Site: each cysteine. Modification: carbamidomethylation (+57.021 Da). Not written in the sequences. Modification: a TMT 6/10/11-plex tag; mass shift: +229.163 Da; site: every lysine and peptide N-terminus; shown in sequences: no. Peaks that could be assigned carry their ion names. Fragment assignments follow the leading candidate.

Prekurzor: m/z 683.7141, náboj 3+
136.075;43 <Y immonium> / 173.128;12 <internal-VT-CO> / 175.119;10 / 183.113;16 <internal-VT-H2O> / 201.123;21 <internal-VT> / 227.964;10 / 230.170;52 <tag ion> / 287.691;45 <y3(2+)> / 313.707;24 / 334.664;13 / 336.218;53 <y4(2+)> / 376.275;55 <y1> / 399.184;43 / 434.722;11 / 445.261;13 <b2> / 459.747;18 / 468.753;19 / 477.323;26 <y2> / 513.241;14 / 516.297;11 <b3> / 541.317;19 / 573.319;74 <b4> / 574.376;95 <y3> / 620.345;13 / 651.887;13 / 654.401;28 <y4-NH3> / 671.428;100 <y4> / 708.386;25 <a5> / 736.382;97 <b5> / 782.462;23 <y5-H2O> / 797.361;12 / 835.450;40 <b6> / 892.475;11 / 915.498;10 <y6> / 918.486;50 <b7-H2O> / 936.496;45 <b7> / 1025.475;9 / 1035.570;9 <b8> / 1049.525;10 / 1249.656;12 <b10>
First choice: TNAGYVTVVDEPPTK
ID confidence: 0.99
Modified residues: only the fixed ones
Molecular formula: C86[13C]8H151N19[15N]2O29
Calculated monoisotopic mass: 2048.1196 Da
Error: +0.4 ppm
Precursor neutral mass: 2048.120 Da

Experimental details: The sample material stems from Drosophila melanogaster. Sample conditions: material: embryos; time: 18-24 h after egg laying; extract: anti-HA immunoprecipitation; mixed conditions: BRWD3-HA IP and Oregon-R control IP, 3 replicates each. Proteins were cut into peptides with trypsin. The measurements used Orbitrap Fusion as the mass spectrometer and HCD for fragmentation.